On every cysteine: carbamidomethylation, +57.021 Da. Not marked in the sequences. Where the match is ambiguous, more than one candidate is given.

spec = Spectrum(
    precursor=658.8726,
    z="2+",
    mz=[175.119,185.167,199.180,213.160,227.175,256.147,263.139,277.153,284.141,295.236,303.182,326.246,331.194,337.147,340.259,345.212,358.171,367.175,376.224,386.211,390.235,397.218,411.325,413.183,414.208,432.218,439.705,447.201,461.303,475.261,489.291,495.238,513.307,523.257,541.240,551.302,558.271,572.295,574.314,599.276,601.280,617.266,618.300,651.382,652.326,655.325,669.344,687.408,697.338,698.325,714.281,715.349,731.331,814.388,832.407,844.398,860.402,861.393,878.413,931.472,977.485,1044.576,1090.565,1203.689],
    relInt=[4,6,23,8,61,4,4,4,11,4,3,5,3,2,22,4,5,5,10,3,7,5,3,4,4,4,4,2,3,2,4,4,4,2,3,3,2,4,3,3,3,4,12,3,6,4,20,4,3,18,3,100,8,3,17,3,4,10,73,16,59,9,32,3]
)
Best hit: LLIVYPWT[Formyl]QR
Confidence: fairly confident
PTMs: formylation on T8 | Cleavages seen: 8 of 9
Fragment matches: 175.119 = y1; 185.167 = internal IV-CO; 199.180 = a2; 213.160 = internal IV; 227.175 = b2; 256.147 = internal PW-CO; 263.139 = internal VY; 284.141 = internal PW; 303.182 = y2; 326.246 = internal LIV; 340.259 = b3; 358.171 = y5(2+); 376.224 = internal IVY; 413.183 = internal PWT[Formyl]; 414.208 = y3-H2O; 432.218 = y3; 439.705 = y6(2+); 447.201 = internal YPW; 541.240 = internal PWT[Formyl]Q; 601.280 = y4-NH3; 618.300 = y4; 697.338 = y5-H2O; 698.325 = y5-NH3; 715.349 = y5; 860.402 = y6-H2O; 861.393 = y6-NH3; 878.413 = y6; 977.485 = y7; 1090.565 = y8

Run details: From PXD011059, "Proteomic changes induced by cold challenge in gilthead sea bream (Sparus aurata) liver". Species of origin: Sparus aurata. Protease: trypsin. Instrument: Q-Tof Ultima.